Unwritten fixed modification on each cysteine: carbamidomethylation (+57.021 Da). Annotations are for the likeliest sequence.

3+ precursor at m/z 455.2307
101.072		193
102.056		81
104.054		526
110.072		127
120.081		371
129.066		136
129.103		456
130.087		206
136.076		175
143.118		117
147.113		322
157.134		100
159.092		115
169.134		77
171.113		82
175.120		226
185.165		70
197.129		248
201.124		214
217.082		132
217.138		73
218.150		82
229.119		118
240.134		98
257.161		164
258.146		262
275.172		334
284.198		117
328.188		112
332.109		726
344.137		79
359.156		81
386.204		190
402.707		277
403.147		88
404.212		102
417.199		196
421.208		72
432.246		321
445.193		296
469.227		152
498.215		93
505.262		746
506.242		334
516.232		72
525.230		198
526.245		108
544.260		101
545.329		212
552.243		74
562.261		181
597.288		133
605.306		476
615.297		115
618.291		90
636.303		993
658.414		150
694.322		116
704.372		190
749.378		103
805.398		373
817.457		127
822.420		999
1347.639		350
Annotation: [(147.113, "y1 +K"), (275.172, "y2 +Q"), (404.212, "y3 +E"), (505.262, "y4 +T"), (636.303, "y5 +M"), (217.082, "b2 +TD"), (332.109, "b3 +D"), (445.193, "b4 +I"), (544.260, "b5 +V"), (615.297, "b6 +A"), (129.103, "y1-H2O"), (130.087, "y1-NH3"), (257.161, "y2-H2O"), (258.146, "y2-NH3"), (386.204, "y3-H2O"), (618.291, "y5-H2O"), (597.288, "b6-H2O"), (417.199, "a4"), (284.198, "internal IVA"), (328.188, "internal DIV"), (359.156, "internal TEQ"), (101.072, "Q immonium"), (102.056, "E immonium"), (104.054, "M immonium")]
First choice: TDDIVAIMTEQK, 99%
Calculated monoisotopic mass: 1362.6701 Da | Mass error: +0.1 ppm | Intensity explained: 47% | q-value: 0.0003 | Precursor neutral mass: 1362.670 Da | Order taken from the database: T1-D2

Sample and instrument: Taxon: Enterobacter cloacae. Experimental condition: strain: ATCC 23355; material: cell lysate; extract: streptavidin enrichment of click-labelled proteins. The peptides come from proteins digested with trypsin. Mass spectrometer used: Q Exactive Plus. Charge deconvolution was applied to those fragments whose charge was readable.